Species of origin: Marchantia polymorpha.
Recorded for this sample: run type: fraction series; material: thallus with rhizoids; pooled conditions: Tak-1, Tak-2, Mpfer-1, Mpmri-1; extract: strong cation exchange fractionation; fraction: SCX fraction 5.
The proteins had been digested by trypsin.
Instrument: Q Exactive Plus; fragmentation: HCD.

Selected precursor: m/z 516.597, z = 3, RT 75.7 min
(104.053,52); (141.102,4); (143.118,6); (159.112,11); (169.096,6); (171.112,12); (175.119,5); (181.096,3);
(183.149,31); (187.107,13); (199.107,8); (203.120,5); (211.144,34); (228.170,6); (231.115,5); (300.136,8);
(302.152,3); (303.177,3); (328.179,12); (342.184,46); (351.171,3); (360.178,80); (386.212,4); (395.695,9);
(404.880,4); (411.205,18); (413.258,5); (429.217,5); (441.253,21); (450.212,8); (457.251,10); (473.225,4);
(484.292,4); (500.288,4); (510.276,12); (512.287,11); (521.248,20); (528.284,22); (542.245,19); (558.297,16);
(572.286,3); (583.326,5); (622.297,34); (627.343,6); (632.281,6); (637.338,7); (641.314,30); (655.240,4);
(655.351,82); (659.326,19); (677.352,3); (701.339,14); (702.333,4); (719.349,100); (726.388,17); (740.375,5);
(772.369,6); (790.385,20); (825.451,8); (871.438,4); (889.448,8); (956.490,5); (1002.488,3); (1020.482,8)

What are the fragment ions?
175.119 y1+ | 303.177 y2+ | 450.212 y3+ | 521.248 y4+ | 622.297 y5+ | 719.349 y6+ | 360.178 y6++ | 790.385 y7+ | 395.695 y7++ | 889.448 y8+ | 187.107 b2+ | 528.284 b5+ | 659.326 b6+ | 386.212 y3-CH4SO+ | 457.251 y4-CH4SO+ | 558.297 y5-CH4SO+ | 655.351 y6-CH4SO+ | 701.339 y6-H2O+ | 328.179 y6-CH4SO++ | 351.171 y6-H2O++ | 726.388 y7-CH4SO+ | 772.369 y7-H2O+ | 825.451 y8-CH4SO+ | 871.438 y8-H2O+ | 956.490 y9-CH4SO+ | 1002.488 y9-H2O+ | 169.096 b2-H2O+ | 300.136 b3-H2O+ | 510.276 b5-H2O+ | 641.314 b6-H2O+ | 740.375 b7-H2O+ | 159.112 a2+ | 500.288 a5+ | 143.118 int(VA-CO) | 171.112 int(VA) | 181.096 int(PT-H2O) | 183.149 int(PI-CO) | 199.107 int(PT) | 203.120 int(MV-CO) | 211.144 int(PI) | 231.115 int(MV) | 302.152 int(MVA) | 342.184 int(MPI) | 429.217 int(SMPI) | 441.253 int(PIMV) | 473.225 int(MPIM) | 512.287 int(PIMVA) | 104.053 imm. M

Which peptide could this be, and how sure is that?
VSMPIMVAPTAM[+15.9949]QR [99%]

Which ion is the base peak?
At m/z 719.349: y6+, corresponding to the last 6 residues (PTAMQR), charge 1+.

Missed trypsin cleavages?
Zero.

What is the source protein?
(S)-2-hydroxy-acid oxidase (Mp_1g01210, A0AAF6AK88), residues 74 to 87 (not unique: other genes encoding it, 1).

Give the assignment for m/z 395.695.
m/z 395.695, ion y7++, the last 7 residues (APTAMQR), charge 2+.